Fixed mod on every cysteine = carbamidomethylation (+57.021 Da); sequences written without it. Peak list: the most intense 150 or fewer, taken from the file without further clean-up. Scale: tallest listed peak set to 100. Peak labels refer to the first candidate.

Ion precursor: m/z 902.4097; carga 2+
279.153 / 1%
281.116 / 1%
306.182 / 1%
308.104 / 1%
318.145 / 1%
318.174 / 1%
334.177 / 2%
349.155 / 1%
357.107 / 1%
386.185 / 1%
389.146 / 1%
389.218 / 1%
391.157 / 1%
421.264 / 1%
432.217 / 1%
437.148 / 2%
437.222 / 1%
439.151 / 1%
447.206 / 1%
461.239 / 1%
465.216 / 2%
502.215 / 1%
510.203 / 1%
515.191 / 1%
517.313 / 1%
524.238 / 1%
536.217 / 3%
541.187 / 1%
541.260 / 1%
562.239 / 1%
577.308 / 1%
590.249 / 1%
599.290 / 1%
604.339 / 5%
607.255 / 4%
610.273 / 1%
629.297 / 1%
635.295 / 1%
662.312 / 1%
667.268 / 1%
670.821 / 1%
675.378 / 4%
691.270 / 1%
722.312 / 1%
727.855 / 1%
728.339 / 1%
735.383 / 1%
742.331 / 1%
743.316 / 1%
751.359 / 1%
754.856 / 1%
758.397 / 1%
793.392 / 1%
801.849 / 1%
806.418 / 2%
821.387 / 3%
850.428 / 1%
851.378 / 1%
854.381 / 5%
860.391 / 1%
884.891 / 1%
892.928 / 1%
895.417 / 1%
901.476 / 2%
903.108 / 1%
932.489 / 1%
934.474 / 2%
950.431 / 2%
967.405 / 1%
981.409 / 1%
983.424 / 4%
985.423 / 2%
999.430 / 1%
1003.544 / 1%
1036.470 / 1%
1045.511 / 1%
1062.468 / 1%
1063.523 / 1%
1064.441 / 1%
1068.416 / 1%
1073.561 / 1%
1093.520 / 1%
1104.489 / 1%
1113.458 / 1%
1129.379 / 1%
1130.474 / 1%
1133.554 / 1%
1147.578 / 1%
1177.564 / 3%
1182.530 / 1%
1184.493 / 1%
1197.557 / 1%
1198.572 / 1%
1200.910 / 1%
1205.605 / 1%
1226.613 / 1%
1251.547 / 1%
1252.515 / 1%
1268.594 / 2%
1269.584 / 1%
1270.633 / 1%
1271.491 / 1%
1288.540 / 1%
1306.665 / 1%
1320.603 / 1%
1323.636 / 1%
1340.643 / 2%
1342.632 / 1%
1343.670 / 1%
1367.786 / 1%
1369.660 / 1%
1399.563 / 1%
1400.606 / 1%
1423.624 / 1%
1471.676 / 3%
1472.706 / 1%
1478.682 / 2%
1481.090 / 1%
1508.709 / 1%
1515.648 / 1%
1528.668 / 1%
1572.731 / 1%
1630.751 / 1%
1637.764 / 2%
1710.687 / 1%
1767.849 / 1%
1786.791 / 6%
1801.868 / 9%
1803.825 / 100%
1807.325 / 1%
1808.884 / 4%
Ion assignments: 854.381 is y7+, 983.424 is y8+ +E, 1197.557 is y9+ +K[hydroxyisobutyryl], 1268.594 is y10+ +A, 308.104 is b2+ +FC, 437.148 is b3+ +E, 536.217 is b4+ +V, 607.255 is b5+ +A, 821.387 is b6+ +K[hydroxyisobutyryl], 950.431 is b7+ +E, 1133.554 is y9-CH4SO+, 1478.682 is y12-H2O+, 793.392 is a6+
Putative IDs: {"FCEVAK[hydroxyisobutyryl]ENGM[Oxidation]DVFR": "tentative"}

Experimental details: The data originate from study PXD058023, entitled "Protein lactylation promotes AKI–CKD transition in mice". In terms of species, the sample is from Mus musculus. The sample: material: kidney. Digestion of the proteins employed trypsin. Acquisition was done on timsTOF Pro. The software merged each recognised isotope cluster into one peak at charge 1.